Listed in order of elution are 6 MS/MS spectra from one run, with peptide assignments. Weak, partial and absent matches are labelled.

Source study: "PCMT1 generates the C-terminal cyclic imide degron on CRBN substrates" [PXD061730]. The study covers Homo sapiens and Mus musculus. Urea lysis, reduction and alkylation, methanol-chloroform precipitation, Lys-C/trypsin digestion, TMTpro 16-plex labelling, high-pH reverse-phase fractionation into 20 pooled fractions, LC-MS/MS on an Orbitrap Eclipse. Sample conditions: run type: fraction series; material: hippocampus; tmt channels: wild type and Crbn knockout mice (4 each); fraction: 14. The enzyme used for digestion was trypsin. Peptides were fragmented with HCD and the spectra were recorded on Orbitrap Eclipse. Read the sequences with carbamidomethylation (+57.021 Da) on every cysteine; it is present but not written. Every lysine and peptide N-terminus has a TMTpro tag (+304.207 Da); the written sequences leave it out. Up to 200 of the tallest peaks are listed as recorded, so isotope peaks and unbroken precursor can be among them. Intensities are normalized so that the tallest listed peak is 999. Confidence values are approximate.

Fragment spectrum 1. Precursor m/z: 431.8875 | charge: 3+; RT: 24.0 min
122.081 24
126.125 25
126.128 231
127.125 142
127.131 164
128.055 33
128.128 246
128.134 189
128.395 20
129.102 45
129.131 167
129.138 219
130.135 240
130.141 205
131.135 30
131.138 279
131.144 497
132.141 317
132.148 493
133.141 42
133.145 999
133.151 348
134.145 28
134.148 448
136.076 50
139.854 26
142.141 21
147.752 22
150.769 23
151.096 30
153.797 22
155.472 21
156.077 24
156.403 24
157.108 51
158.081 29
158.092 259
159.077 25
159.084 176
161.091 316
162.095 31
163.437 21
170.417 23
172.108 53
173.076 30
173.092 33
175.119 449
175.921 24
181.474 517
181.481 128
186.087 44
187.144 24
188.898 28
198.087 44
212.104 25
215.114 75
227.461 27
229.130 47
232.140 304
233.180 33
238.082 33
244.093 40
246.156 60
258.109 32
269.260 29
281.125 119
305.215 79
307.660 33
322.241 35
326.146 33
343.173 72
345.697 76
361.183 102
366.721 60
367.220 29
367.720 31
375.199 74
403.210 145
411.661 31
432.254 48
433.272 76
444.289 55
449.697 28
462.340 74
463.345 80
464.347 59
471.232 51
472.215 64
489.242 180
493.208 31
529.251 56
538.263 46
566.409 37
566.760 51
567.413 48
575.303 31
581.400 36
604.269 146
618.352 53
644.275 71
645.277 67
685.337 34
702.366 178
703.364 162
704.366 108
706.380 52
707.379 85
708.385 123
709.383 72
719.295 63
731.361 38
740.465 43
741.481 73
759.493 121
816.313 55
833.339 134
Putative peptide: RNDDQEGR, confident, 99%
Mods: only the fixed ones | Calculated mass: 1292.6394 Da
Marked peaks:
126.125: reporter ion
126.128: reporter ion
127.125: reporter ion
127.131: reporter ion
128.128: reporter ion
128.134: reporter ion
129.131: reporter ion
129.138: reporter ion
130.135: reporter ion
130.141: reporter ion
131.135: reporter ion
131.138: reporter ion
131.144: reporter ion
132.141: reporter ion
132.148: reporter ion
133.141: reporter ion
133.145: reporter ion
133.151: reporter ion
134.145: reporter ion
134.148: reporter ion
157.108: y1-H2O
158.092: y1-NH3
175.119: y1
215.114: y2-NH3
232.140: y2
305.215: whole tag
343.173: y3-H2O
345.697: b3 2+
361.183: y3
403.210: b4 2+
471.232: y4-H2O
472.215: y4-NH3
489.242: y4
604.269: y5
719.295: y6
816.313: y7-NH3
833.339: y7

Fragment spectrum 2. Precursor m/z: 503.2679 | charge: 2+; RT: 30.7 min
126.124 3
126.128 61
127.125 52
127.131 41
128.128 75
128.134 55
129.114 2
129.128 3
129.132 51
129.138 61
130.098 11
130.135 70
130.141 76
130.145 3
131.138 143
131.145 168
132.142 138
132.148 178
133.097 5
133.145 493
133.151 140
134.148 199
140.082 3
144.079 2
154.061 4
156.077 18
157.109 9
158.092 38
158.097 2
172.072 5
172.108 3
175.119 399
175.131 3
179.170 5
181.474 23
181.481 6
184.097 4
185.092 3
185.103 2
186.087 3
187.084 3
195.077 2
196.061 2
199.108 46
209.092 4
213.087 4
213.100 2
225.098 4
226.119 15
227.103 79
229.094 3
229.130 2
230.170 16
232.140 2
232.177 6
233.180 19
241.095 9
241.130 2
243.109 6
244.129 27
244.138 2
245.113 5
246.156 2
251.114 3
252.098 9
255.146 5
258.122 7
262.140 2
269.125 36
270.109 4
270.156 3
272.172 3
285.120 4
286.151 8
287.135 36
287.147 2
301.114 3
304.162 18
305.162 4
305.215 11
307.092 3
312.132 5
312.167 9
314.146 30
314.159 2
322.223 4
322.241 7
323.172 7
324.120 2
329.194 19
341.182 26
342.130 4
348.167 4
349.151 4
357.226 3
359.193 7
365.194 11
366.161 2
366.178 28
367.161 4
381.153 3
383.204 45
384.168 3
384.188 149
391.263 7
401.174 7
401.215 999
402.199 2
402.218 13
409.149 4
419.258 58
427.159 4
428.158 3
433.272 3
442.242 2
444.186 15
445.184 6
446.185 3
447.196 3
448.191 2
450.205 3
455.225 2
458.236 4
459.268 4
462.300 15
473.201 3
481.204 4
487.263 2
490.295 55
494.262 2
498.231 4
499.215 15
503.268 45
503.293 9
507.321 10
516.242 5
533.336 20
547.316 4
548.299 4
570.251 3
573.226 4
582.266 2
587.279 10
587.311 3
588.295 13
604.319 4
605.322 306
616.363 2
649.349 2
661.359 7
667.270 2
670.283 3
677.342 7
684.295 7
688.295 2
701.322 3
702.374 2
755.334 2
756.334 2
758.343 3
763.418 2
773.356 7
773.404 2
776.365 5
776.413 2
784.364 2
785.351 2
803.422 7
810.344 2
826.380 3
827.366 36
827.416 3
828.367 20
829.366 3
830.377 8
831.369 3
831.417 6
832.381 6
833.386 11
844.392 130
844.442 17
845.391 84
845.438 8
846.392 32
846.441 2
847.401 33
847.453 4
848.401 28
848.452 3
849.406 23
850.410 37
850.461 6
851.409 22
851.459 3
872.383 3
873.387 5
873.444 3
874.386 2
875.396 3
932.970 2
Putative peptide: no reliable match

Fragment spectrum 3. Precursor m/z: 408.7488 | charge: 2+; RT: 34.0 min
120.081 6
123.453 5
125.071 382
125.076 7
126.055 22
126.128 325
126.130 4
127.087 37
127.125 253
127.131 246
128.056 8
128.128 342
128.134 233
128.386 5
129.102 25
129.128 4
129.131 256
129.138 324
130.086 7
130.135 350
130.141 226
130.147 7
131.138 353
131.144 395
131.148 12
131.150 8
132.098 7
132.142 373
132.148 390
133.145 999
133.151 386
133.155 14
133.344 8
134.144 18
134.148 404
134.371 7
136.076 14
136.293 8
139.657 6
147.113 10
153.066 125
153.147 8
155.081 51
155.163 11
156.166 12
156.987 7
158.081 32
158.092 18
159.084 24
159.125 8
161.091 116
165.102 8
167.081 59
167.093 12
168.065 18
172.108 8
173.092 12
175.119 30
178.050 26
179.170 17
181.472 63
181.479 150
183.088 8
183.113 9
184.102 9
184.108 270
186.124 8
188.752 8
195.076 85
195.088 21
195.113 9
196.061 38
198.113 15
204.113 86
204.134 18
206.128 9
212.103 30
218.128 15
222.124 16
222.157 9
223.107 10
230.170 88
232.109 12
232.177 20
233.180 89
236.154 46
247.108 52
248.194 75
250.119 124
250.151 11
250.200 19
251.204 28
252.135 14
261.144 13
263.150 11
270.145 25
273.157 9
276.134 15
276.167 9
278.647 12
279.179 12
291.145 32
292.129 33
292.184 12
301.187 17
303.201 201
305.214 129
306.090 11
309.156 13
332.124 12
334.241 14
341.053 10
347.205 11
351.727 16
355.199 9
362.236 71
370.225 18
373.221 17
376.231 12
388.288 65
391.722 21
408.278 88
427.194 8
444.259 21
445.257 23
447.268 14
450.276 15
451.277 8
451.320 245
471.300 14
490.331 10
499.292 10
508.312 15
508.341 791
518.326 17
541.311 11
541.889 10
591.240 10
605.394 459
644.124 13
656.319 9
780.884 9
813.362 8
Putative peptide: no confident match

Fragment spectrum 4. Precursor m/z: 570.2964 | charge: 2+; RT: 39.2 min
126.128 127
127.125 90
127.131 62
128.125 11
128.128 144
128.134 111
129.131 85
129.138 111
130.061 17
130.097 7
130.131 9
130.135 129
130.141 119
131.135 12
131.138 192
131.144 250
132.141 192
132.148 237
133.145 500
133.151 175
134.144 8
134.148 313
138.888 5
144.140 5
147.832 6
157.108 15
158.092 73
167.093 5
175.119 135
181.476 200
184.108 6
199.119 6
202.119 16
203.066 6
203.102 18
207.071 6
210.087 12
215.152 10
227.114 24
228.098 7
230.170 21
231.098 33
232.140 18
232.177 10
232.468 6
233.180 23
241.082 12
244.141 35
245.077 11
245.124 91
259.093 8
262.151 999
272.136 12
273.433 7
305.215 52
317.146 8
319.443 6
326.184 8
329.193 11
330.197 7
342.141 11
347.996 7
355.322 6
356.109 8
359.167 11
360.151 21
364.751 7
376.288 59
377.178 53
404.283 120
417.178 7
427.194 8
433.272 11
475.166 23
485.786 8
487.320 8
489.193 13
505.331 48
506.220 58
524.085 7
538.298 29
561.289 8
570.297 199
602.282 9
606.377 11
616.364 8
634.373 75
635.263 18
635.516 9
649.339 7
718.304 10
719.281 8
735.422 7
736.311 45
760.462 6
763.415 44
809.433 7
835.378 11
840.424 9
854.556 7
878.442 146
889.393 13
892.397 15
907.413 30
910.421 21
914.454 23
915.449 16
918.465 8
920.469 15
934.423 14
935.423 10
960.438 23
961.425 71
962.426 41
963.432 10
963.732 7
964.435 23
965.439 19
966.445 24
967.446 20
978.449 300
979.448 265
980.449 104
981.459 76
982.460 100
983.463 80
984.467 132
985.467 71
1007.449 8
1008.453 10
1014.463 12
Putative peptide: unidentified

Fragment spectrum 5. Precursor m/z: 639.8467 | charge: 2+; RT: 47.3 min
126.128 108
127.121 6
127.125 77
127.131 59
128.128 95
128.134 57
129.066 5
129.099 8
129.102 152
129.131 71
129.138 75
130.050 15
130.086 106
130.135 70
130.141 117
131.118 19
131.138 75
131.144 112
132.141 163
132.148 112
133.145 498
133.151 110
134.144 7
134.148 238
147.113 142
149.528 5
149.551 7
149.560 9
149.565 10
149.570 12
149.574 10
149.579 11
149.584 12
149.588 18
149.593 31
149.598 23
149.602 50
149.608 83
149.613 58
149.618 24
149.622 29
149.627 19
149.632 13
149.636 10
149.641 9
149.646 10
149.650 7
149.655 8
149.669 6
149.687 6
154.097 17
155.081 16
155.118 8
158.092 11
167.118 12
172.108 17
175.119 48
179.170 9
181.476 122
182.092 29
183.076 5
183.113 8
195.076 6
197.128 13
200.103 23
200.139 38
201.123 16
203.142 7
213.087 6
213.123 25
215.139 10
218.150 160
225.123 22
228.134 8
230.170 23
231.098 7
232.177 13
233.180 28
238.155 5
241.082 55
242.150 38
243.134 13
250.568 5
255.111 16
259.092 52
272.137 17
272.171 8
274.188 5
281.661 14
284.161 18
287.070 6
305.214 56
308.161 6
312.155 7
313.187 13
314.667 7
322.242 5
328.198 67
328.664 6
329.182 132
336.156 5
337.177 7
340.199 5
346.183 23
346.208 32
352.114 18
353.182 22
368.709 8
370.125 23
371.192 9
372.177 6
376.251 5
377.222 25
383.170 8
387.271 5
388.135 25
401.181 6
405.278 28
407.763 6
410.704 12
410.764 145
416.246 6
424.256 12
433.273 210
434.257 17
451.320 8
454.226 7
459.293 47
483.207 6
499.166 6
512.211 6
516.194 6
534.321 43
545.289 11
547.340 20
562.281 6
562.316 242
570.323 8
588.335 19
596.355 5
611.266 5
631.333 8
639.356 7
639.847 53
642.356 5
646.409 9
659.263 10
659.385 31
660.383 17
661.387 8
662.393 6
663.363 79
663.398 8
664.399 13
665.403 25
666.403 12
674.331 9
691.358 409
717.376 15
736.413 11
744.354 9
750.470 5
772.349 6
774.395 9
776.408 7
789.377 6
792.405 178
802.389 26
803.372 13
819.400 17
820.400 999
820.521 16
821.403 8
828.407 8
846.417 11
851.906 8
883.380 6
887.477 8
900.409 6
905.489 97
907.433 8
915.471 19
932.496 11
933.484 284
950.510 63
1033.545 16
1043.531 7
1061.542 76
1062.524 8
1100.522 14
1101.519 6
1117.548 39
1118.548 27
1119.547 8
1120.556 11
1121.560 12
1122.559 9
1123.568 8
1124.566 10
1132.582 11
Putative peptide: unidentified

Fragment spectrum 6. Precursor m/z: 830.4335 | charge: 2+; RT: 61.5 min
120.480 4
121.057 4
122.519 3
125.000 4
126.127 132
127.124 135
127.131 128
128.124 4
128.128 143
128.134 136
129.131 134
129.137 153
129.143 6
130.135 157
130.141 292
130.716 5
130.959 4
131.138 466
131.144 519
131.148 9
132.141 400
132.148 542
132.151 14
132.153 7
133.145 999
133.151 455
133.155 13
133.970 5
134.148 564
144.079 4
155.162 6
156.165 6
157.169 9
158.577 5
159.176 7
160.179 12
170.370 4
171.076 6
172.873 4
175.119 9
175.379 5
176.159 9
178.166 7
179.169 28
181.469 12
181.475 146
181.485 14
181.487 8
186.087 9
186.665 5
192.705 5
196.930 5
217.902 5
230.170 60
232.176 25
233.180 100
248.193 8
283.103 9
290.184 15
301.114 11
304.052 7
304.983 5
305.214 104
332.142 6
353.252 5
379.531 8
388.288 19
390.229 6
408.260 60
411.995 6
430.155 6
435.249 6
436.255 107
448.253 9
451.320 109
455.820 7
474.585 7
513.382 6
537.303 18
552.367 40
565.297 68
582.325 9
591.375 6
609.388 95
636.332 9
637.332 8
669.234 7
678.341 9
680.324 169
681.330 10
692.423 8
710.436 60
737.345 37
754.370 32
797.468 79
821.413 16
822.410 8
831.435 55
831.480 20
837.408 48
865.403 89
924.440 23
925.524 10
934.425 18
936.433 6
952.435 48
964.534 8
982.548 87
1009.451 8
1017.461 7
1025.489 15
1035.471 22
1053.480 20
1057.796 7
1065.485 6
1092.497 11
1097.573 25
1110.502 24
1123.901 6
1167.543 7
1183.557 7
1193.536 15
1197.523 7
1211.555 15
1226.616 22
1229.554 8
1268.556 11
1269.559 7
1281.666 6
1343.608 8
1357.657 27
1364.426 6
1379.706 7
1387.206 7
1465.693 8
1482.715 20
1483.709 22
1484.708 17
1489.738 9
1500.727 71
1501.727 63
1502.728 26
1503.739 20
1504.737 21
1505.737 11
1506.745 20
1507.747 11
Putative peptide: unknown